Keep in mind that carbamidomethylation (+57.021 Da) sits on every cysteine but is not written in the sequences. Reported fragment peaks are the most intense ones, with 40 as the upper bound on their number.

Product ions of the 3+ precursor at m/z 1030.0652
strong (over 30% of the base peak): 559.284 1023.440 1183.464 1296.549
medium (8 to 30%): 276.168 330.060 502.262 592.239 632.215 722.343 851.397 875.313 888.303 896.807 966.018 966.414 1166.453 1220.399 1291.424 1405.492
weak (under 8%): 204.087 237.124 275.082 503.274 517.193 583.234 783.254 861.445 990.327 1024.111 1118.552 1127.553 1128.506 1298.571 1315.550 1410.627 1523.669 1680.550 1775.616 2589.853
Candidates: {"(carb)-DKDDDGGEDDDANCNLICGDEYGPETR": 0.99}
Elemental formula: C119H178N36O57S2
Calculated mass: 3087.1578 Da
Error: +5.2 ppm
Backbone bonds with an ion: 16 of 26
Species: Homo sapiens
Peak identities:
- 275.082: NC internal
- 276.168: y(2)+
- 502.262: y(4)+
- 517.193: b(4)+
- 559.284: y(5)+
- 583.234: y(10)-H2O++
- 592.239: y(10)++
- 632.215: b(5)+
- 722.343: y(6)+
- 783.254: b(14)++
- 851.397: y(7)+
- 875.313: b(8)+
- 888.303: b(16)-NH3++
- 896.807: b(16)++
- 966.414: y(8)+
- 990.327: b(9)+
- 1023.440: y(9)+
- 1166.453: y(10)-NH3+
- 1183.464: y(10)+
- 1220.399: b(11)+
- 1291.424: b(12)+
- 1296.549: y(11)+
- 1523.669: y(13)+
- 1775.616: b(16)-NH3+

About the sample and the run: The analysed material came from Homo sapiens. Sample details: material: cell lysate tryptic digest; method: 1D RP UHPLC-MS/MS, 600 min gradient. The peptides come from proteins digested with trypsin. Fragmentation method: HCD.